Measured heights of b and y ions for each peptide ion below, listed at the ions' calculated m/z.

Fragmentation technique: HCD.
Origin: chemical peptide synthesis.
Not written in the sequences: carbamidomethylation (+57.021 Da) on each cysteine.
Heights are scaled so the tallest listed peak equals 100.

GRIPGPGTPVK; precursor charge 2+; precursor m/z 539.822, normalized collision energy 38
147.113; 72.7 (y1)
214.130; 31.3 (b2)
246.181; 21.2 (y2)
289.674; 5.1 (b6(2+))
318.185; 11.1 (b7(2+))
327.214; 23.2 (b3)
343.234; 61.6 (y3)
368.709; 30.3 (b8(2+))
376.719; 3.0 (y8(2+))
417.235; 11.1 (b9(2+))
424.267; 3.0 (b4)
444.282; 5.1 (y4)
481.288; 41.4 (b5)
501.303; 1.0 (y5)
578.341; 7.1 (b6)
598.356; 7.1 (y6)
635.362; 31.3 (b7)
655.377; 7.1 (y7)
736.410; 100.0 (b8)
752.430; 17.2 (y8)
833.463; 2.0 (b9)
865.514; 2.0 (y9)
932.531; 14.1 (b10)

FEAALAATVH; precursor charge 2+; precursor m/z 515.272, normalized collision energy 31
156.077; 100.0 (y1)
255.145; 17.0 (y2)
277.118; 85.0 (b2)
306.179; 2.0 (y6(2+))
348.155; 41.0 (b3)
356.193; 12.0 (y3)
419.193; 13.0 (b4)
427.230; 20.0 (y4)
498.267; 42.0 (y5)
611.351; 31.0 (y6)
682.388; 23.0 (y7)
753.425; 67.0 (y8)
882.468; 10.0 (y9)

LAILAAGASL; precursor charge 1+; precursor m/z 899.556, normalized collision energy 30
132.102; 3.4 (y1)
185.128; 24.1 (b2)
219.134; 12.6 (y2)
290.171; 6.9 (y3)
298.213; 100.0 (b3)
347.193; 5.7 (y4)
411.297; 20.7 (b4)
418.230; 14.9 (y5)
482.334; 28.7 (b5)
489.267; 12.6 (y6)
553.371; 17.2 (b6)
610.392; 25.3 (b7)
681.429; 12.6 (b8)

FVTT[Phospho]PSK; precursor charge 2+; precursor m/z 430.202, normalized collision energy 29
147.113; 17.0 (y1)
234.145; 10.0 (y2)
247.144; 32.0 (b2)
331.198; 89.0 (y3)
613.259; 100.0 (y5)
712.328; 46.0 (y6)

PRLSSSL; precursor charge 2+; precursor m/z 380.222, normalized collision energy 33
132.102; 100.0 (y1)
219.134; 33.0 (y2)
227.642; 7.0 (b4(2+))
254.161; 38.0 (b2)
271.158; 2.0 (b5(2+))
306.166; 2.0 (y3)
367.245; 7.0 (b3)
454.277; 37.0 (b4)
506.282; 4.0 (y5)
541.309; 59.0 (b5)
628.341; 63.0 (b6)
662.383; 6.0 (y6)